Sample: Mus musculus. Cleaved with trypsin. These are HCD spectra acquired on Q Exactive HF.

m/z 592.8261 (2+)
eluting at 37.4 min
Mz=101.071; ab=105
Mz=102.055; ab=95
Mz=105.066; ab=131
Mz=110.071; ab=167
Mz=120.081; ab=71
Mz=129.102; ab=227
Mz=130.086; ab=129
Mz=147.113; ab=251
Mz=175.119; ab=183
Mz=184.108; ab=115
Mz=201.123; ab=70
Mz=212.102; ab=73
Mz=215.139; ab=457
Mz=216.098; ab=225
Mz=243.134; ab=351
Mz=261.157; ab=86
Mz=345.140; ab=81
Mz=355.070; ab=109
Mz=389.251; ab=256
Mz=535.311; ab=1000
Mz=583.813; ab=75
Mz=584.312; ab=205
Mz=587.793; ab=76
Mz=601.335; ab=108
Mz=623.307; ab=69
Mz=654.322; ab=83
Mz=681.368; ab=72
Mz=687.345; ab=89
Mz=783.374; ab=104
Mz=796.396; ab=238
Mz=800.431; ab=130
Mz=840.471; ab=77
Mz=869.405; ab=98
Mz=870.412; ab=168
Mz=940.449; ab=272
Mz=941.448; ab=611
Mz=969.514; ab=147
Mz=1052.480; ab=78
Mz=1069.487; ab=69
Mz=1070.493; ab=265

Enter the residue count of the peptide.
Its length is 10 residues.

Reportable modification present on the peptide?
No modifications to list.

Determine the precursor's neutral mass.
The value is 1183.638 Da, the product of (m/z − 1.00728) and 2.

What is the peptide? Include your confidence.
DLRAQPDTLR
Confidence: 99%
Alternatives: -

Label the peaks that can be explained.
{"175.119": "y1", "389.251": "y3", "601.335": "y5", "800.431": "y7", "535.311": "y9++", "584.312": "b5", "681.368": "b6", "796.396": "b7", "201.123": "a2", "583.813": "precursor-H2O++", "101.071": "immonium Q"}

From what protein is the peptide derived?
Rho-related GTP-binding protein RhoG (Rhog, P84096), residues 118 to 127.

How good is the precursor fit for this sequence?
With a calculated m/z of 592.8227, the error comes to +5.7 ppm.

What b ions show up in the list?
b5, b6 and b7.